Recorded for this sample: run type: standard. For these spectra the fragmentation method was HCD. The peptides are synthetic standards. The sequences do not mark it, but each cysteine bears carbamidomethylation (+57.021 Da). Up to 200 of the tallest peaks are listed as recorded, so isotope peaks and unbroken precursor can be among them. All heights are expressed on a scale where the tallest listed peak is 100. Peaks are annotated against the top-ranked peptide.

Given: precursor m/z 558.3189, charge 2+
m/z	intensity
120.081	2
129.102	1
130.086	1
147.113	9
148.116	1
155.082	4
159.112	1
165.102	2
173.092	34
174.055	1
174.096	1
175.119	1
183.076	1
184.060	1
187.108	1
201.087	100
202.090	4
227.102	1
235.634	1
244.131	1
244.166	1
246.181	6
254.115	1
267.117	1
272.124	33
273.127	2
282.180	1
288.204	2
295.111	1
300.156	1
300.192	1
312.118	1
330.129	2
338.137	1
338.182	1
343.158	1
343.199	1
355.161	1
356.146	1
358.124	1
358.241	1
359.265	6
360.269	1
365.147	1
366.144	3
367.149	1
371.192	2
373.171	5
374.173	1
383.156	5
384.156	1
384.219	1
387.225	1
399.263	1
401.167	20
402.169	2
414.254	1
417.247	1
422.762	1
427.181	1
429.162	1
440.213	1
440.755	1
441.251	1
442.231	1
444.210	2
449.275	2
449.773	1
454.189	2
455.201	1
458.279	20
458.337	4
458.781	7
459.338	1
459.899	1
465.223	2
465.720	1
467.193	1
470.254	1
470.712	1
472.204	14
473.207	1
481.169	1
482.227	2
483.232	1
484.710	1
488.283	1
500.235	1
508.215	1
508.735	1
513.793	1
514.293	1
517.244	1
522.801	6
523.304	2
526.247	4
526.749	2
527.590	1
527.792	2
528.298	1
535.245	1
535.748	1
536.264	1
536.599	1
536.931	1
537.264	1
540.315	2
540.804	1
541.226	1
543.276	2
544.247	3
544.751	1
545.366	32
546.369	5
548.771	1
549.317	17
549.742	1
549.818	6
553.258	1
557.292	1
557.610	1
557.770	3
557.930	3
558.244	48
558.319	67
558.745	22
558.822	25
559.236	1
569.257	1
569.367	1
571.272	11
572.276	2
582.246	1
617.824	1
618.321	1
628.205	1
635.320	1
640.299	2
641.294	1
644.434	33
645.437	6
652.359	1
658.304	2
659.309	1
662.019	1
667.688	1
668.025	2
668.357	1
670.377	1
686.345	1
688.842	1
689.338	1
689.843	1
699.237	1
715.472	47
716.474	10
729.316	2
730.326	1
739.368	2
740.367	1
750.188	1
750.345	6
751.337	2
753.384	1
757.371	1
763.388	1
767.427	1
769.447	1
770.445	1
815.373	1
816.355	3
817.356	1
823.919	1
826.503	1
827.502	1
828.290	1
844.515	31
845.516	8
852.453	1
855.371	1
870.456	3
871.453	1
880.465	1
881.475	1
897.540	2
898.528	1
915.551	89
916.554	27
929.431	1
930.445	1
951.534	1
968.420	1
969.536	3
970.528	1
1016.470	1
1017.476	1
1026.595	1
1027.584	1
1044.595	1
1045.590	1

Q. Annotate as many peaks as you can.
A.
y1: 147.113
y2: 246.181
y3: 359.265
y4: 458.337
y5: 545.366
y6: 644.434
y7: 715.472
y7++: 358.241
y8: 844.515
y8++: 422.762
y9: 915.551
y9++: 458.279
y10: 1044.595
y10++: 522.801
b2: 201.087
b3: 272.124
b4: 401.167
b5: 472.204
b6: 571.272
b7: 658.304
b8: 757.371
b9: 870.456
y1-H2O: 129.102
y1-NH3: 130.086
y8-H2O: 826.503
y9-H2O: 897.540
y9-NH3: 898.528
y9-H2O++: 449.275
y10-H2O++: 513.793
b2-H2O: 183.076
b3-H2O: 254.115
b4-H2O: 383.156
b5-H2O: 454.189
b6-H2O: 553.258
b7-H2O: 640.299
b8-H2O: 739.368
b9-H2O: 852.453
a2: 173.092
a3: 244.131
a4: 373.171
a5: 444.210
a6: 543.276
precursor-H2O++: 549.317
precursor++: 558.319
VS-CO internal: 159.112
VS internal: 187.108
SVL-H2O internal: 282.180
EAV internal: 300.156
SVL internal: 300.192
EAE-H2O internal: 312.118
EAE internal: 330.129
AEAV internal: 371.192
VSVL internal: 399.263
y1 isotope: 148.116
a2 isotope: 174.096
b2 isotope: 202.090
b3 isotope: 273.127
y3 isotope: 360.269
a4 isotope: 374.173
b4-H2O isotope: 384.156
b4 isotope: 402.169
y9-H2O++ isotope: 449.773
y9++ isotope: 458.781
y4 isotope: 459.338
b5 isotope: 473.207
y10-H2O++ isotope: 514.293
y10++ isotope: 523.304
y5 isotope: 546.369
precursor-H2O++ isotope: 549.818
precursor++ isotope: 558.822
b6 isotope: 572.276
y6 isotope: 645.437
b7 isotope: 659.309
y7 isotope: 716.474
b8-H2O isotope: 740.367
y8-H2O isotope: 827.502
y8 isotope: 845.516
b9 isotope: 871.453
y9 isotope: 916.554
y10 isotope: 1045.590

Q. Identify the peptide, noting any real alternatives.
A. AEAEAVSVLVK (99%)